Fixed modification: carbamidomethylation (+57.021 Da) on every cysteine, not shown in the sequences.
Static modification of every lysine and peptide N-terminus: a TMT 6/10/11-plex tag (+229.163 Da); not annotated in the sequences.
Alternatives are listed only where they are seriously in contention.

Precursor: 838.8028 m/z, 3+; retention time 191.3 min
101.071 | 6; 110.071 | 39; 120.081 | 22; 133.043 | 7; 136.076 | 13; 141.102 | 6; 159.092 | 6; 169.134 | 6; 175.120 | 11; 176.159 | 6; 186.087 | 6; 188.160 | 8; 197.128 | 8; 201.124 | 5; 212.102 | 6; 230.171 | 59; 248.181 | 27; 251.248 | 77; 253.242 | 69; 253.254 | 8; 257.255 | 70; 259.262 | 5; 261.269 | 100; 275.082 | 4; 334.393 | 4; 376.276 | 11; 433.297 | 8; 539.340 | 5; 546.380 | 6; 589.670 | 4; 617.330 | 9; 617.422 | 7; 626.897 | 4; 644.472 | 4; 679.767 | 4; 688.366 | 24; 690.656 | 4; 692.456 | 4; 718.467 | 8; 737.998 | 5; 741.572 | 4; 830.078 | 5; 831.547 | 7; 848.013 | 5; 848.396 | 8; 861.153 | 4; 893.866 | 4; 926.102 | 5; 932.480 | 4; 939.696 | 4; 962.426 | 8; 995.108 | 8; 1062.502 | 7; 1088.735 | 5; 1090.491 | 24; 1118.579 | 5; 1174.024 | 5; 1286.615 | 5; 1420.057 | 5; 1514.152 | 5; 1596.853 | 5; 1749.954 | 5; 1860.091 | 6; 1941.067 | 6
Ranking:
1. GLCGACNQPVIGQVITALGK (99%)
Calculated mass: 2513.3864 Da; Error: +0.1 ppm; Source protein: LIM zinc-binding domain-containing protein (MGAL_10B092248A, A0A8B6FBW2); Residues: 319-338; Observed mass: 2513.387 Da
Peaks accounted for:
101.071 | 6 (imm Q); 110.071 | 39 (none); 120.081 | 22 (none); 133.043 | 7 (imm C(cam)); 136.076 | 13 (none); 141.102 | 6 (none); 159.092 | 6 (none); 169.134 | 6 (none); 175.120 | 11 (none); 176.159 | 6 (none); 186.087 | 6 (none); 188.160 | 8 (none); 197.128 | 8 (none); 201.124 | 5 (none); 212.102 | 6 (none); 230.171 | 59 (cleaved tag); 248.181 | 27 (none); 251.248 | 77 (none); 253.242 | 69 (none); 253.254 | 8 (none); 257.255 | 70 (none); 259.262 | 5 (none); 261.269 | 100 (none); 275.082 | 4 (none); 334.393 | 4 (none); 376.276 | 11 (y1+); 433.297 | 8 (y2+); 539.340 | 5 (none); 546.380 | 6 (y3+); 589.670 | 4 (none); 617.330 | 9 (b4+); 617.422 | 7 (y4+); 626.897 | 4 (none); 644.472 | 4 (none); 679.767 | 4 (none); 688.366 | 24 (b5+); 690.656 | 4 (none); 692.456 | 4 (none); 718.467 | 8 (y5+); 737.998 | 5 (none); 741.572 | 4 (none); 830.078 | 5 (none); 831.547 | 7 (y6+); 848.013 | 5 (none); 848.396 | 8 (b6+); 861.153 | 4 (none); 893.866 | 4 (none); 926.102 | 5 (none); 932.480 | 4 (none); 939.696 | 4 (none); 962.426 | 8 (b7+); 995.108 | 8 (none); 1062.502 | 7 (a8+); 1088.735 | 5 (none); 1090.491 | 24 (b8+); 1118.579 | 5 (none); 1174.024 | 5 (none); 1286.615 | 5 (b10+); 1420.057 | 5 (none); 1514.152 | 5 (none); 1596.853 | 5 (none); 1749.954 | 5 (none); 1860.091 | 6 (none); 1941.067 | 6 (none)

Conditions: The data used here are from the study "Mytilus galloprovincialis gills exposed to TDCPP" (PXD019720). Derived from Mytilus galloprovincialis. Protein cleavage by trypsin. Instrument = LTQ Orbitrap Elite.